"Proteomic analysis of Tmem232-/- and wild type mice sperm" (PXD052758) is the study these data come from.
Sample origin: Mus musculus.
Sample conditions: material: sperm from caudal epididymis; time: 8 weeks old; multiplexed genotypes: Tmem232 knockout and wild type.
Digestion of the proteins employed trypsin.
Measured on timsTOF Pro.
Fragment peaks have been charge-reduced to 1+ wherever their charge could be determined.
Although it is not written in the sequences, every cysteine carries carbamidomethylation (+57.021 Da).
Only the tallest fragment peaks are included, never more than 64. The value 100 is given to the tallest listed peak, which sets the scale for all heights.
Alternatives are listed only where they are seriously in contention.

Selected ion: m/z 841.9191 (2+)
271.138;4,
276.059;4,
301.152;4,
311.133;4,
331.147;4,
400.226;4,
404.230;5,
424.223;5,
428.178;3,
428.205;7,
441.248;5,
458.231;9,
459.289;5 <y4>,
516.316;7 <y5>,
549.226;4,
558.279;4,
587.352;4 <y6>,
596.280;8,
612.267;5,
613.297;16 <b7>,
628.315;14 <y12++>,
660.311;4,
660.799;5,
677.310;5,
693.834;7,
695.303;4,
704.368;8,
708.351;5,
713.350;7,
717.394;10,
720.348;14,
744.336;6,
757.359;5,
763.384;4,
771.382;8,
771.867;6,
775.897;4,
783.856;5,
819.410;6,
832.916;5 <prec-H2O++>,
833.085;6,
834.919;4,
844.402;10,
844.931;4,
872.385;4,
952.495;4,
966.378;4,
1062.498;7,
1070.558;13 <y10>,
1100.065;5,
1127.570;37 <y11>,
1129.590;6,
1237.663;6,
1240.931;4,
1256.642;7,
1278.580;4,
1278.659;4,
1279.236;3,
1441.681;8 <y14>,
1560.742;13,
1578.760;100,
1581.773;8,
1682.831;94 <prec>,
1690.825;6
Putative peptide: AAVGEQGPQEEAGQLAK
Match probability: 0.90
Elemental formula: C70H115N21O27; Calculated mass: 1681.8271 Da; Share of listed intensity explained: 34%; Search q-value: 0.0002; Source protein: Dynein regulatory complex subunit 3 (Drc3, Q9D5E4); Position in protein: 20-36; Organism: Mus musculus